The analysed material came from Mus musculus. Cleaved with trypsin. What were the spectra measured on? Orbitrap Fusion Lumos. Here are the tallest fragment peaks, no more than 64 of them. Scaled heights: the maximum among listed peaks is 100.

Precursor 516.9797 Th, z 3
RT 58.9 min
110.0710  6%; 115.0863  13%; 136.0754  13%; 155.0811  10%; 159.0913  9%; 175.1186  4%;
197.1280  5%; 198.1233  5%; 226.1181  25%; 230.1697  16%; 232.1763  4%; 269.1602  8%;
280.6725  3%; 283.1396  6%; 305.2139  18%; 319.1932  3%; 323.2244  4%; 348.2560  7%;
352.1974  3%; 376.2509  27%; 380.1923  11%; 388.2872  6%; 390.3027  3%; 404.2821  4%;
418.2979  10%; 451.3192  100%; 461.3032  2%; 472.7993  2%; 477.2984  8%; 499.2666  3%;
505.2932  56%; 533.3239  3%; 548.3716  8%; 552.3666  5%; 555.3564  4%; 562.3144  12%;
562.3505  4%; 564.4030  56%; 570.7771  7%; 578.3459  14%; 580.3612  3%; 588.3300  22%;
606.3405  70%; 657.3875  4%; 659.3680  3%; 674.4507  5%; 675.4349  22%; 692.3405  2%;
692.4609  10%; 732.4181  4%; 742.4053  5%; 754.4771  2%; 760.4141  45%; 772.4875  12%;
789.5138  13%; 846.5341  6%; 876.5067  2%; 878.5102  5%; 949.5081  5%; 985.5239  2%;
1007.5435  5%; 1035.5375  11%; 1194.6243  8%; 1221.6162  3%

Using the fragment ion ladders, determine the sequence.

Since the precursor at m/z 516.9797 has charge 3+, its neutral mass is 1547.917 Da.

The y series goes from the C-terminus, and its starting value is water plus a proton (19.018):
y1 451.3192: +432.3014 = K(+304.21)
y2 564.4030: +113.0838 = L/I
y3 692.4609: +128.0579 = Q
y4 789.5138: +97.0529 = P
y5 846.5341: +57.0203 = G
The whole peptide (MH+) lies 702.39 above the last y ion, matching an unassigned stretch

b ions in order from the N-terminus, measured from a proton (1.007):
b1 376.2509: +375.2436 = A with the terminal +304.21
b2 505.2932: +129.0423 = E
b3 606.3405: +101.0473 = T
b5 760.4141: +154.0736 = a gap (could be G + P, in either order)
b7 985.5239: +225.1098 = a gap (could be P + Q, in either order)
Last b -> MH+ - H2O (whole peptide): 545.39 = a gap (could be K(+304.21) + L/I, in either order)

Given the precursor mass, the b ion at 606.3405 and the y ion at 846.5341 break bonds that are 97.06 apart: P

Result: (tmtpro)-AETPGPQIK(tmtpro), 1547.917 Da (calculated). The ladders do not distinguish L from I.

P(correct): 99%
Marked peaks: y(1) = 451.3192, y(2) = 564.4030, y(3) = 692.4609, y(4) = 789.5138, y(5) = 846.5341, b(1) = 376.2509, b(2) = 505.2932, b(3) = 606.3405, b(5) = 760.4141, b(7) = 985.5239, y(3)-H2O = 674.4507, y(3)-NH3 = 675.4349, y(4)-NH3 = 772.4875, b(3)-H2O = 588.3300, b(5)-H2O = 742.4053, a(1) = 348.2560, a(2) = 477.2984, a(3) = 578.3459, a(5) = 732.4181, internal PG = 155.0811, internal PQ-CO = 198.1233, internal PQ = 226.1181, internal GPQ = 283.1396, internal PGPQ = 380.1923, whole tag = 305.2139